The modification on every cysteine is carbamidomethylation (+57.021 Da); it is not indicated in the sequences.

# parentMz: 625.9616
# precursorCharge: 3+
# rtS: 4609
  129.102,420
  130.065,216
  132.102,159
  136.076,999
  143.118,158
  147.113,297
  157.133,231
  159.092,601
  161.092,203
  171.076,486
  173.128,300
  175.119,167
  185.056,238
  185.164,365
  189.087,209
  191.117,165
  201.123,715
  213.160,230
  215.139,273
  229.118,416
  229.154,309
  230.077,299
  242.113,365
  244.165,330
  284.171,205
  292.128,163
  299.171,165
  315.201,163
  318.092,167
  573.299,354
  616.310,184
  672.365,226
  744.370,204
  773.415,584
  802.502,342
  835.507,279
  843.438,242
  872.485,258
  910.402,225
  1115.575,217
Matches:
- DNTSDDIGWVTVTSTHK - 99%
Mods: none | Monoisotopic mass: 1874.8646 Da | Matched intensity: 30% | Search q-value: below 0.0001 | From protein: Titin isoform X1 (ttn.1, A0AC58GHJ4) | Position in protein: 9121-9137 | Precursor neutral mass: 1874.863 Da | Order not shown by the fragments: D1-N2, T3-I7, G8-W9, T13-T15
Peaks accounted for:
129.10  y1-H2O+
147.11  y1+
159.09  imm(W)
230.08  b2+
284.17  y2+
318.09  SDD internal
573.30  y5+
672.37  y6+
773.42  y7+
872.49  y8+
1115.58  y10+
Likely co-fragmented peptide: TSAFVQWDAPK/2 at m/z 625.31, with b2+ 189.09, y2+ 244.17, y3+ 315.20, y5+ 616.31, y6+ 744.37, y7+ 843.44

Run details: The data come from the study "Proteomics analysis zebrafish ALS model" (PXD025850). This sample is of Danio rerio origin. The enzyme used for digestion was trypsin. Data were collected on Q Exactive.